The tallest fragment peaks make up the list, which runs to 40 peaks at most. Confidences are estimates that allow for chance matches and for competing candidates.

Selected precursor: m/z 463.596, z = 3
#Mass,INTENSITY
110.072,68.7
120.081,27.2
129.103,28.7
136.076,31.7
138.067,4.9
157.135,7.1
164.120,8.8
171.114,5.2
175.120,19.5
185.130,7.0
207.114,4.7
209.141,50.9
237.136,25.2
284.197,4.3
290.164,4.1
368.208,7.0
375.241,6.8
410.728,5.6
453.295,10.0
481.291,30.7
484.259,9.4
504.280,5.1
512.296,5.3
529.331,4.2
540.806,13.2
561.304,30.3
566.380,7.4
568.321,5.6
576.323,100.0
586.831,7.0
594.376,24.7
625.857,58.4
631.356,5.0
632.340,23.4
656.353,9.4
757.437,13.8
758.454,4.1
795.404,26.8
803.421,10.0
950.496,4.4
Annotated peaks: y1 +R (175.120) | y3 +SI (375.241) | y4 +E (504.280) | y5 +G (561.304) | y6 +A (632.340) | y7 +Y (795.404) | b3 +RPN (368.208) | b4 +L (481.291) | b5 +I (594.376) | b6 +Y (757.437) | b2-NH3 (237.136) | a4 (453.295) | a5 (566.380) | immonium Y (136.076)
Top candidate: RPNLIYAGESIR
Reliability: high
PTMs: none | Elemental formula: C61H101N19O18 | Calculated mass: 1387.7572 Da | Cleavages seen: 8 of 11 | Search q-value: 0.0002 | Taxon: Acididesulfobacillus acetoxydans | Neutral mass: 1387.766 Da | Order not fixed by the main ion series: R1-N3, S10-I11

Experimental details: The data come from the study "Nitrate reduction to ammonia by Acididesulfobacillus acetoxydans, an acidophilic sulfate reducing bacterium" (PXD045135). Sample from Acididesulfobacillus acetoxydans. Recorded for this sample: strain: DSM 29876; material: cells; medium: anoxic basal medium with glycerol and yeast extract; time: mid-exponential phase; treatment: sulfate as electron acceptor (20 mM sulfate). The proteins underwent trypsin digestion. Data were collected with HCD fragmentation on Orbitrap Exploris 480.